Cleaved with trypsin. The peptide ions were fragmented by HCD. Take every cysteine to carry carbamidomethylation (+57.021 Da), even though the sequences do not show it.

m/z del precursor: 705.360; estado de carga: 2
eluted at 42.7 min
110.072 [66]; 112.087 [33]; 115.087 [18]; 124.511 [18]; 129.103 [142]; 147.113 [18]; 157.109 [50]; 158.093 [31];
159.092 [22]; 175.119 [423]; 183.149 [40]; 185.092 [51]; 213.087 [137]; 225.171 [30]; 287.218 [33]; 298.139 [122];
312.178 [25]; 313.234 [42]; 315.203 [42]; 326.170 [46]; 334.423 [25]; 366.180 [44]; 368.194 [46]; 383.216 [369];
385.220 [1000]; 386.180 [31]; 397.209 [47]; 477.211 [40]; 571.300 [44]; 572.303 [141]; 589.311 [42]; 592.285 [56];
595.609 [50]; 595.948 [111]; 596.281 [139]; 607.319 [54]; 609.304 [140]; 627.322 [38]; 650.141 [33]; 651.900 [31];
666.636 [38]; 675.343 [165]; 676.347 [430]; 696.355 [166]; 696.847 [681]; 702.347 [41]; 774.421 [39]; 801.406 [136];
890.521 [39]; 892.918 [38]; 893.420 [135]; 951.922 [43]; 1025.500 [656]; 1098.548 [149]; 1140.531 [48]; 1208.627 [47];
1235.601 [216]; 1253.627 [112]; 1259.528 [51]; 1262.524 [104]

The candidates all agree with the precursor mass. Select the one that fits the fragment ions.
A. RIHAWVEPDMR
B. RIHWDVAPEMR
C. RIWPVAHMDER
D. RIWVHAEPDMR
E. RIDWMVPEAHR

E, RIDWMVPEAHR.

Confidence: confident, 99%
Peak identities: 175.119 -> y1, 312.178 -> y2, 383.216 -> y3, 609.304 -> y5, 1025.500 -> y8, 1140.531 -> y9, 385.220 -> b3, 571.300 -> b4, 702.347 -> b5, 801.406 -> b6, 1098.548 -> b9, 1235.601 -> b10, 157.109 -> y1-H2O, 158.093 -> y1-NH3, 592.285 -> y5-NH3, 368.194 -> b3-NH3, 696.355 -> precursor-H2O++, 696.847 -> precursor-NH3++, 298.139 -> int. PEA, 326.170 -> int. VPE, 397.209 -> int. VPEA, 110.072 -> immonium H, 112.087 -> immonium R-NH3, 159.092 -> immonium W